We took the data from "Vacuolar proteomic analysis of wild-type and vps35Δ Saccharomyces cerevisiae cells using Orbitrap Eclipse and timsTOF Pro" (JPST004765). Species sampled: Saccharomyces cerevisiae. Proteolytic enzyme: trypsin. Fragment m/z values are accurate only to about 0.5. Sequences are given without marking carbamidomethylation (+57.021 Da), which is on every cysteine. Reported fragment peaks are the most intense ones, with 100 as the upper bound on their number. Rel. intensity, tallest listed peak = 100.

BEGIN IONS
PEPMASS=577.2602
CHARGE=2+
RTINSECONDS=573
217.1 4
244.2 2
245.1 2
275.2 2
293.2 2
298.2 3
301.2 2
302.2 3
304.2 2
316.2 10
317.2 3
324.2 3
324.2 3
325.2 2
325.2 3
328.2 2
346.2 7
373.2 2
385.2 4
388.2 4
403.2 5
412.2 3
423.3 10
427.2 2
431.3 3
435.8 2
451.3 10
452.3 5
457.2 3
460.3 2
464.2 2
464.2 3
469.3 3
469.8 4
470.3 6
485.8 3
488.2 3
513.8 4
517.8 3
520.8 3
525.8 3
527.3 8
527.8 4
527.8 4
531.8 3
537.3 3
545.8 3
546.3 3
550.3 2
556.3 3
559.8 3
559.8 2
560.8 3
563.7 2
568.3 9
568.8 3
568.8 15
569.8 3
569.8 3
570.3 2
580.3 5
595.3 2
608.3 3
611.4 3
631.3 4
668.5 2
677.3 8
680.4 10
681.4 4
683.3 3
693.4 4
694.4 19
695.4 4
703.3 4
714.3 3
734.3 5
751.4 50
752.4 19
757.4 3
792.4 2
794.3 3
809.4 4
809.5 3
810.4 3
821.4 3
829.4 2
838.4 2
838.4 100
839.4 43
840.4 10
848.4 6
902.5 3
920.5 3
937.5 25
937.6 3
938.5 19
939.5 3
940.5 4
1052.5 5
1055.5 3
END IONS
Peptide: TDVSGNEFER (firm)
Formula: C47H72N14O20; Monoisotopic mass: 1152.5047 Da; Mass error: +1.0 ppm; Explained intensity: 54%; Bond coverage: 8 of 9; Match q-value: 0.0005; Protein match: Nitrogen permease regulator 3 (NPR3, P38742); Residues: 512-521; Taxon: Saccharomyces cerevisiae; Neutral mass: 1152.506 Da
Peak annotations: 304.2 is y2; 451.3 is y3; 580.3 is y4; 694.4 is y5; 751.4 is y6; 838.4 is y7; 937.5 is y8; 1052.5 is y9; 217.1 is b2; 316.2 is b3; 403.2 is b4; 460.3 is b5; 703.3 is b7; 677.3 is y5-17; 734.3 is y6-17; 821.4 is y7-17; 920.5 is y8-17; 298.2 is b3-18; 385.2 is b4-18; 556.3 is b6-18; 568.3 is precursor-18(2+); 695.4 is y5 13C; 752.4 is y6 13C; 839.4 is y7 13C